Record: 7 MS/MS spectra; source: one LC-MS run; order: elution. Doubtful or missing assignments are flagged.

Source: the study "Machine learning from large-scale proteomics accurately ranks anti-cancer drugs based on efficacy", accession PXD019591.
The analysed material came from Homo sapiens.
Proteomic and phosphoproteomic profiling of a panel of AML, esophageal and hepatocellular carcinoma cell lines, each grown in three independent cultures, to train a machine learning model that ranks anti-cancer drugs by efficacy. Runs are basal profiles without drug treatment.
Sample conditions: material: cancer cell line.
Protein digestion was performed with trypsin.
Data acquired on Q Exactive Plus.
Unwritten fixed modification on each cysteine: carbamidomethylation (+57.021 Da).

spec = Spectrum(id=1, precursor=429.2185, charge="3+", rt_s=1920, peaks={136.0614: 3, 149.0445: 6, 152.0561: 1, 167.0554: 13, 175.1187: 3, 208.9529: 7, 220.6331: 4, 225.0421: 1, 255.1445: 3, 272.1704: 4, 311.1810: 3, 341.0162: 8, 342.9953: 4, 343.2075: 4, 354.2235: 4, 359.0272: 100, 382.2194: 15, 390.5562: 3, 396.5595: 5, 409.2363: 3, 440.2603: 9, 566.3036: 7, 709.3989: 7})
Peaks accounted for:
y1: 175.1187
y2: 272.1704
y3: 343.2075
y4: 440.2603
y4++: 220.6331
b3: 311.1810
b4: 382.2194
b6: 566.3036
y2-NH3: 255.1445
y7-H3PO4: 709.3989
a4: 354.2235
precursor-H3PO4+++: 396.5595
Putative IDs:
  RPGAPSLS(ph)PAPR, 95%
Theoretical neutral mass: 1284.6340 Da | Cleavages seen: 7 of 11

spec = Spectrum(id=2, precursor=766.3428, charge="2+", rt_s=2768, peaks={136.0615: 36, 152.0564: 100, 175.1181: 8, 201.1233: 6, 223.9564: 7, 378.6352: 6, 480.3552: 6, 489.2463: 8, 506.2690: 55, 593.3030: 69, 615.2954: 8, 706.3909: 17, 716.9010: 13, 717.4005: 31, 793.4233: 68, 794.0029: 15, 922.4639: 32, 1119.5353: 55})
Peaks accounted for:
y1: 175.1181
y4: 506.2690
y5: 593.3030
y6: 706.3909
y7: 793.4233
y8: 922.4639
y4-NH3: 489.2463
y11-H3PO4: 1119.5353
int(SL): 201.1233
Putative IDs:
  VSQGS(ph)AESLSPSFR, 98%
Theoretical neutral mass: 1530.6716 Da | Cleavages seen: 6 of 13

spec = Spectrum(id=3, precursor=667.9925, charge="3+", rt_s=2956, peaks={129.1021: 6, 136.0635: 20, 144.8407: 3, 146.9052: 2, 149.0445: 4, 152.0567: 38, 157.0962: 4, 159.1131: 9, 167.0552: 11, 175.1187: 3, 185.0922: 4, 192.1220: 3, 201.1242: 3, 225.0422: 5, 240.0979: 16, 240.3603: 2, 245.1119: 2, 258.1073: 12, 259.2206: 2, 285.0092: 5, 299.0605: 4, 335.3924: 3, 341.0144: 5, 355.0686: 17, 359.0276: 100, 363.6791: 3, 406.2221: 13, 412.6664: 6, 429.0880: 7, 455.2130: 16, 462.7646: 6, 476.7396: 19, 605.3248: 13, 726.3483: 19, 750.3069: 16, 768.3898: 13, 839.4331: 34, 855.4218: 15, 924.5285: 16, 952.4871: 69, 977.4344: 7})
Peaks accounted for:
y6: 605.3248
y7: 768.3898
y8: 855.4218
y9: 952.4871
y9++: 476.7396
b2: 201.1242
b7++: 412.6664
y1-H2O: 129.1021
b7-H3PO4: 726.3483
b7-H3PO4++: 363.6791
b8-H3PO4: 839.4331
Putative IDs:
  LSGS(ph)RQDLIPSYSLGSNK, 75%
  LS(ph)GSRQDLIPSYSLGSNK, 15%
Positional isomers that this scan does not fully resolve.

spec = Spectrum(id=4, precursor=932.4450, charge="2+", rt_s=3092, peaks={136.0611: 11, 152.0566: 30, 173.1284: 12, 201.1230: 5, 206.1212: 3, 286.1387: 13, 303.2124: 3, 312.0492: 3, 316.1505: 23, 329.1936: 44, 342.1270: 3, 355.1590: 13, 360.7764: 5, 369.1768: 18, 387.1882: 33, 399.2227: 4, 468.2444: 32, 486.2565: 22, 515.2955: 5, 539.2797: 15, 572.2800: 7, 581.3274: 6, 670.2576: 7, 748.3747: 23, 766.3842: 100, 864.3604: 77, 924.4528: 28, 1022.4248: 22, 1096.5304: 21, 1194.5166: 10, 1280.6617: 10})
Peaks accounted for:
y3: 329.1936
y6: 670.2576
y8: 864.3604
y10: 1022.4248
y12: 1194.5166
b2: 201.1230
b3: 316.1505
b4: 387.1882
b5: 486.2565
y6-H3PO4: 572.2800
y8-H3PO4: 766.3842
y10-H3PO4: 924.4528
y12-H3PO4: 1096.5304
y14-H3PO4: 1280.6617
b4-H2O: 369.1768
b5-H2O: 468.2444
b6-H2O: 581.3274
a2: 173.1284
int(DAV): 286.1387
int(IDAV): 399.2227
Putative IDs:
  SIDAVIATASAPPSSS(ph)PGR, 75%
  SIDAVIATASAPPS(ph)SSPGR, 15%
  SIDAVIATASAPPSS(ph)SPGR, 5%
Positional isomers that this scan does not fully resolve.

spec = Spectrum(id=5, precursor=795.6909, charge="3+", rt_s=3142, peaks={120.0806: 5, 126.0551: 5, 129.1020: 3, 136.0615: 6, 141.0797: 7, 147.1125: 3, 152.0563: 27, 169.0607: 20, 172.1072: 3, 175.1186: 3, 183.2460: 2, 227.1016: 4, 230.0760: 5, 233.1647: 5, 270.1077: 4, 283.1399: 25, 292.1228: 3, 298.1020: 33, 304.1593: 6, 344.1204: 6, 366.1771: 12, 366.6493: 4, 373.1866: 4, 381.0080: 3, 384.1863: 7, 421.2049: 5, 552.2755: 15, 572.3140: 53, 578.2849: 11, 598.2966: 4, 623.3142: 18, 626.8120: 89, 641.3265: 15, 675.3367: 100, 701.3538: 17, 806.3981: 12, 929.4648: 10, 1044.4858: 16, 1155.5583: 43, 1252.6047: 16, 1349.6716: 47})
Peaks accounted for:
y1: 175.1186
y6: 572.3140
y7: 701.3538
y9: 929.4648
y11: 1155.5583
y11++: 578.2849
y12: 1252.6047
y12++: 626.8120
y13: 1349.6716
y13++: 675.3367
b2-H3PO4: 169.0607
b3-H3PO4: 298.1020
int(EP): 227.1016
int(PGQ): 283.1399
int(PGQT): 384.1863
int(PPPE): 421.2049
Putative IDs:
  (ac)-S(ph)GEPGQTSVAPPPEEVEPGSGVR, 80%
  (ac)-SGEPGQTS(ph)VAPPPEEVEPGSGVR, 5%
  none of these, 15%
Positional isomers that this scan does not fully resolve.

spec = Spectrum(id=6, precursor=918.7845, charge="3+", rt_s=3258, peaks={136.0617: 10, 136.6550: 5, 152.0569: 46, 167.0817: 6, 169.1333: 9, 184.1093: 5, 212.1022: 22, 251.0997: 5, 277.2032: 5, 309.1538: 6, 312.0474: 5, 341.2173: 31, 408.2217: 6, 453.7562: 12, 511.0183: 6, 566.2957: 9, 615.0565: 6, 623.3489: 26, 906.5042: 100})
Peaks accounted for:
y3: 341.2173
y6: 623.3489
y9: 906.5042
y9++: 453.7562
a2: 251.0997
int(PN-CO): 184.1093
int(PN): 212.1022
int(PNP): 309.1538
int(PNPV): 408.2217
int(PSVPAN): 566.2957
Putative IDs:
  YDIPATAATATS(ph)PTPNPVPSVPANPPK, 25%
  YDIPATAATATSPT(ph)PNPVPSVPANPPK, 20%
  none of these, 55%
Positional isomers that this scan does not fully resolve.

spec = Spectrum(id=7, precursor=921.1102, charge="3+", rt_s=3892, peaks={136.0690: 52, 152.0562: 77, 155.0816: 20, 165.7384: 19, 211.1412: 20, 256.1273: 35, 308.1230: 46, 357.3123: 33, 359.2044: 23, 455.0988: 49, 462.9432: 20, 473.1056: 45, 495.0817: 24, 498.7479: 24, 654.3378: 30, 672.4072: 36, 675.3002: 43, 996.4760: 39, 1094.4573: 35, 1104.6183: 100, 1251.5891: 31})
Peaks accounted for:
y3: 359.2044
y10: 1094.4573
y13++: 675.3002
b3: 308.1230
y10-H3PO4: 996.4760
y10-H3PO4++: 498.7479
y13-H3PO4: 1251.5891
int(PGT): 256.1273
Putative IDs:
  SGYIPSNILEPLQPGTPGTQGQS(ph)PSR, 55%
  SGYIPSNILEPLQPGTPGT(ph)QGQSPSR, 5%
  none of these, 40%
Positional isomers that this scan does not fully resolve.